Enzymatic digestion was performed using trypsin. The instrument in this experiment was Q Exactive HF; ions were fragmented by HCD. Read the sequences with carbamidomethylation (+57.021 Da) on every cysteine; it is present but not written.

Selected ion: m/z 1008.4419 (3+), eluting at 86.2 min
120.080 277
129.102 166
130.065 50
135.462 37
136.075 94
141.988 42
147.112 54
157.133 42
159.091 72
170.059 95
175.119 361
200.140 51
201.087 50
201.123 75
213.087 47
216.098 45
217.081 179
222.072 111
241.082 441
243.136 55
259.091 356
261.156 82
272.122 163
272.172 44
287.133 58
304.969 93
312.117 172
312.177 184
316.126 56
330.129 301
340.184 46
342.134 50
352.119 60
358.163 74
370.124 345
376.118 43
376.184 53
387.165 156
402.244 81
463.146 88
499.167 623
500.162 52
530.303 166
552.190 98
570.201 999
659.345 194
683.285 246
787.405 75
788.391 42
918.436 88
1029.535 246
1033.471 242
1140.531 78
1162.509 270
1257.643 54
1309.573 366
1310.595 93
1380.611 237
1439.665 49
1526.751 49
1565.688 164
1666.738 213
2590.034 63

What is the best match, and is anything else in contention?
[-17.0265]-QEEEALLSEMDVTGQAFEDMQEQNIR (very strong)

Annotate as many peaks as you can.
ion	m/z
b5	570.201
b4	499.167
b2	241.082
y10	1309.573
y1	175.119
int EE	259.091
b3	370.124
int EEA	330.129
imm F	120.080
y9	1162.509
b6	683.285
y8	1033.471
y11	1380.611
y14	1666.738
y5	659.345
int SE	217.081
int EEA-H2O	312.117
y4	530.303
y13	1565.688
b5-H2O	552.190
y7	918.436
int SEMD	463.146
y3	402.244
int LS	201.123
y6	787.405
int TGQ	287.133
int EA	201.087
a2	213.087
int EMD	376.118

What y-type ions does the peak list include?
y1, y3, y4, y5, y6, y7, y8, y9, y10, y11, y13 and y14.